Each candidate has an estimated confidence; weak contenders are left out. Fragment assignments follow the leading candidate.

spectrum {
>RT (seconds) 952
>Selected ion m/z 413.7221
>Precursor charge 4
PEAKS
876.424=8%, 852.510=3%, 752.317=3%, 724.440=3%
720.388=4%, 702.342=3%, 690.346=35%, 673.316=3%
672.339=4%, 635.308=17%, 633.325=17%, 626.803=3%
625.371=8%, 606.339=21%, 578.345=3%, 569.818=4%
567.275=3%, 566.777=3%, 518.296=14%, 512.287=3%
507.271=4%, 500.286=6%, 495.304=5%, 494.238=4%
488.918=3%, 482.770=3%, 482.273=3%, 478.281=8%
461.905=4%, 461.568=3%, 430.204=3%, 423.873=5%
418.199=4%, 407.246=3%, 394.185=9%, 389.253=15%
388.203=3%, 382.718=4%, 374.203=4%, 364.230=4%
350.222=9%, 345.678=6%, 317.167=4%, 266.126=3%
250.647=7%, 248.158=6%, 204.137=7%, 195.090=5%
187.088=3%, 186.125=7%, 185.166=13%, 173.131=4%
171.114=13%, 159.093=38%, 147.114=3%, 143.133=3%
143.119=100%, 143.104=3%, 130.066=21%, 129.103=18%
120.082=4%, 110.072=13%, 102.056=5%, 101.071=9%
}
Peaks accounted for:
- imm Q, 101.07
- imm E, 102.06
- imm H, 110.07
- y_1-H2O, 129.10
- a_2, 143.12
- y_1, 147.11
- imm W, 159.09
- b_2, 171.11
- y_2-H2O, 186.13
- int(HG), 195.09
- y_2, 204.14
- y_5-H2O++, 250.65
- int(HGA), 266.13
- y_6++, 317.17
- y_7++, 345.68
- int(VIH), 350.22
- y_4, 389.25
- int(HGAQ), 394.19
- int(VIHG), 407.25
- y_12+++, 423.87
- y_8-NH3++, 430.20
- y_13+++, 461.57
- y_13+++ isotope, 461.91
- y_9-NH3++, 494.24
- y_5-H2O, 500.29
- y_5, 518.30
- y_11++, 566.78
- y_11++ isotope, 567.28
- y_6, 633.33
- y_12++, 635.31
- y_7-H2O, 672.34
- y_7-NH3, 673.32
- y_7, 690.35
- y_8, 876.42
Leading candidate: GIVIHGAQWGDEGKGK
ID confidence: near certain
Elemental formula: C73H114N22O22
Calculated mass: 1650.8478 Da
Precursor error: +6.9 ppm
Matched intensity: 72%
Bonds covered: 11 of 15
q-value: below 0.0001
Neutral mass: 1650.859 Da

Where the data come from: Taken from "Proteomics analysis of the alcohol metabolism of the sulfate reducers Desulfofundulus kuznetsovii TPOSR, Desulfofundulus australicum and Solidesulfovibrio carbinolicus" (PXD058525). The proteins were cleaved with trypsin. Measured on Orbitrap Exploris 480 (HCD).